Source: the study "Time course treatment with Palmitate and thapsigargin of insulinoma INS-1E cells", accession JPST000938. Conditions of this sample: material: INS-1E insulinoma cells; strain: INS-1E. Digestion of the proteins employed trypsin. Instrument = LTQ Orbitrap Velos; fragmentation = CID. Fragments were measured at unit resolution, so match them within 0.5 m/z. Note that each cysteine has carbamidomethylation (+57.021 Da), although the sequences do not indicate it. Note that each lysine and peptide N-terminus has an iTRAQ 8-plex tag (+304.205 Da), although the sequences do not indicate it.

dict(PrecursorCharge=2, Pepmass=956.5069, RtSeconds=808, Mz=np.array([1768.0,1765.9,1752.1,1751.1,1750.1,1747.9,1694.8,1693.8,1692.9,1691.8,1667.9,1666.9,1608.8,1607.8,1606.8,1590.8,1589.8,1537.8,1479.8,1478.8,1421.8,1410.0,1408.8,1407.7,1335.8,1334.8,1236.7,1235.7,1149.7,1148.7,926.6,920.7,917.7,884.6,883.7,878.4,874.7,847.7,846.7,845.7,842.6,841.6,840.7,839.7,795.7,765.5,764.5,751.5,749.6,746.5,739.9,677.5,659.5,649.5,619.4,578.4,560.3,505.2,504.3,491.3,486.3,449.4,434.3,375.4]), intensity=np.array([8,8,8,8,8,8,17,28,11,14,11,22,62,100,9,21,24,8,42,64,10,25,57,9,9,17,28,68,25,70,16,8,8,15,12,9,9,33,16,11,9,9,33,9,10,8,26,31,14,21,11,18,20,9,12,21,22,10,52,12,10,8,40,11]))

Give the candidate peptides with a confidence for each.
EGSVSPKDEEAR (90%)

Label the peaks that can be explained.
y3	375.4
b1	434.3
y4-H2O	486.3
b2	491.3
y4	504.3
y4 iso1	505.2
b3-H2O	560.3
b3	578.4
y5	619.4
a4	649.5
b4-H2O	659.5
b4	677.5
y11++	739.9
b5-H2O	746.5
b5	764.5
b5 iso1	765.5
y7	1148.7
y7 iso1	1149.7
y8	1235.7
y8 iso1	1236.7
y9	1334.8
y9 iso1	1335.8
b8	1408.8
b8 iso1	1410.0
y10	1421.8
y11	1478.8
y11 iso1	1479.8
b9	1537.8
b10	1666.9
b10 iso1	1667.9

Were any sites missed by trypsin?
After K7; 1 in total.

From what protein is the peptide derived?
Thioredoxin-related transmembrane protein 4 (Tmx4, G3V912, Rattus norvegicus), residues 302 to 313.

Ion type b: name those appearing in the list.
b1, b2, b3, b4, b5, b8, b9 and b10.

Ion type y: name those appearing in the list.
y3, y4, y5, y7, y8, y9, y10 and y11.